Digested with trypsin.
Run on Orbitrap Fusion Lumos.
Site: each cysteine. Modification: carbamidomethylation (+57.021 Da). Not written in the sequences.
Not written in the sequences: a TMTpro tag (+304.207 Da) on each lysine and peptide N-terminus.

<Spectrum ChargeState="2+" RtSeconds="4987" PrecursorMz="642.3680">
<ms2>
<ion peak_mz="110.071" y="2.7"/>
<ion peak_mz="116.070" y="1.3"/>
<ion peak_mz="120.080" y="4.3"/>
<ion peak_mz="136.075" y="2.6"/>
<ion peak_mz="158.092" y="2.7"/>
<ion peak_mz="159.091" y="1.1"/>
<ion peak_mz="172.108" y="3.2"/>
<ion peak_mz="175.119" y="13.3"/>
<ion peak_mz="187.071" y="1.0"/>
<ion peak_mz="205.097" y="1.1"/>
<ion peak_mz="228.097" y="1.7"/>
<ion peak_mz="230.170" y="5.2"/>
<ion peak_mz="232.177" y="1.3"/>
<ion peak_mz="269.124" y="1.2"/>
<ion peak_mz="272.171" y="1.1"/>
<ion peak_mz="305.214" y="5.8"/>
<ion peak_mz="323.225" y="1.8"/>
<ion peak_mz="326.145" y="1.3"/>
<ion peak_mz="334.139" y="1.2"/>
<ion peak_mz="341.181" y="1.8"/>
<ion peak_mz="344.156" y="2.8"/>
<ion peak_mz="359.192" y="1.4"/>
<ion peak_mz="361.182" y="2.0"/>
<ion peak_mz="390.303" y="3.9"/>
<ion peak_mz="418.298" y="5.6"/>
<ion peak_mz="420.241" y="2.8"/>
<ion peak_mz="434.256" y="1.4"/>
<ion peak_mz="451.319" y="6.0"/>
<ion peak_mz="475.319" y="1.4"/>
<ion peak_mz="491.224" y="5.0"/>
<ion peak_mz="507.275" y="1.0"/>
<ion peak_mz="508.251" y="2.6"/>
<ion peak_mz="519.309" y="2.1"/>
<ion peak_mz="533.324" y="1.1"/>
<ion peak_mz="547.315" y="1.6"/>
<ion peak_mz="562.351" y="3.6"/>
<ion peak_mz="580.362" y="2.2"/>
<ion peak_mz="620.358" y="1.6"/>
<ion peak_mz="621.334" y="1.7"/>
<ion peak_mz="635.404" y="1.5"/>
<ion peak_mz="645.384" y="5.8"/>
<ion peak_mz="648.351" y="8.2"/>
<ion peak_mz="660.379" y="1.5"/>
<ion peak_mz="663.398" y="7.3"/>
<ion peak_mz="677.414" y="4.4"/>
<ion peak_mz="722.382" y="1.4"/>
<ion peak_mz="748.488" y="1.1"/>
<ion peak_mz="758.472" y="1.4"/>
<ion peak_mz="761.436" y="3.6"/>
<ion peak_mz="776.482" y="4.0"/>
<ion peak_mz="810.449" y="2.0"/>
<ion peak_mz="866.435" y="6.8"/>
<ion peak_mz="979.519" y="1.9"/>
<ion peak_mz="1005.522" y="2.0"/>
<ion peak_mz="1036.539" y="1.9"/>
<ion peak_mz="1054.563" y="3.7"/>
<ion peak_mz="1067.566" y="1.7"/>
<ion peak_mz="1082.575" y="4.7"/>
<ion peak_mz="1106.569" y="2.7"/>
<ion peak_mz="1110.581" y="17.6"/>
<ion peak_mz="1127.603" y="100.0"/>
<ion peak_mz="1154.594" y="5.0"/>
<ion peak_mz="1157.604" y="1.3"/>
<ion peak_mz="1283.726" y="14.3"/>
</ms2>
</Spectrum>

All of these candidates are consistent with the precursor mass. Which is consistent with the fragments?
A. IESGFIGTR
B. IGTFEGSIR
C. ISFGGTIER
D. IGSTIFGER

D fits best. Count the b and y ions that match: 3 for A, 4 for B, 3 for C and 11 for D.

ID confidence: near certain, 99%
Peaks accounted for: 120.080 is F immonium, 158.092 is y1-NH3, 175.119 is y1, 305.214 is whole tag, 334.139 is internal FGE, 344.156 is y3-NH3, 359.192 is internal GSTI, 361.182 is y3, 390.303 is a1, 418.298 is b1, 475.319 is b2, 491.224 is y4-NH3, 508.251 is y4, 562.351 is b3, 621.334 is y5, 635.404 is a4, 645.384 is b4-H2O, 663.398 is b4, 722.382 is y6, 748.488 is a5, 758.472 is b5-H2O, 776.482 is b5, 866.435 is y8, 1283.726 is precursor